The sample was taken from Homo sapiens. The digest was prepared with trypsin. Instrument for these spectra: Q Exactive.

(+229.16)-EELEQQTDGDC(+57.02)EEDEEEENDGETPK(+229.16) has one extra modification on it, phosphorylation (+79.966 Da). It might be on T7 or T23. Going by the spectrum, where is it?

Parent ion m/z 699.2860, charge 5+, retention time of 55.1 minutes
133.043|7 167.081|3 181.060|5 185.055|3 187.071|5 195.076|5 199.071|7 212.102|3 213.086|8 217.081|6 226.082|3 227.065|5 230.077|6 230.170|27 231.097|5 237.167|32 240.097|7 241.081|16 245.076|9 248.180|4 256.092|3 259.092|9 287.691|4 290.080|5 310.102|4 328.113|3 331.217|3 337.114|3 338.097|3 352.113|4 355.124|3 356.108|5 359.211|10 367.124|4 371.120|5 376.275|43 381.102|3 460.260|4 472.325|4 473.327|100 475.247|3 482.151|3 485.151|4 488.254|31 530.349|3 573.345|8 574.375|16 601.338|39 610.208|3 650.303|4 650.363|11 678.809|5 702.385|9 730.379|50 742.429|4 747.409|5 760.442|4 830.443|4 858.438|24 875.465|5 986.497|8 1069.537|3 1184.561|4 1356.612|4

Agreement with y3++ at 287.691, y3+ at 574.375 and y6+ at 875.465 is found for T7 but not for T23. It sits on T7: (+229.16)-EELEQQT(+79.97)DGDC(+57.02)EEDEEEENDGETPK(+229.16).

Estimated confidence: confident
Labelled peaks:
133.04 C(cam) immonium
187.07 internal GE
213.09 internal ET-H2O
217.08 internal ED-CO
227.07 internal ED-H2O
230.08 internal ND
230.17 cleaved tag
231.10 internal ET
237.17 y2++
241.08 internal EE-H2O
245.08 internal ED
259.09 internal EE
287.69 y3++
290.08 internal C(+57.02)E
331.22 a1+
359.21 b1+
376.28 y1+
460.26 a2+
473.33 y2+
488.25 b2+
573.35 a3+
574.38 y3+
601.34 b3+
702.39 a4+
730.38 b4+
742.43 y5-H2O+
760.44 y5+
830.44 a5+
858.44 b5+
875.47 y6+
986.50 b6+
1069.54 b7-H3PO4+
1184.56 b8-H3PO4+
1356.61 b10-H3PO4+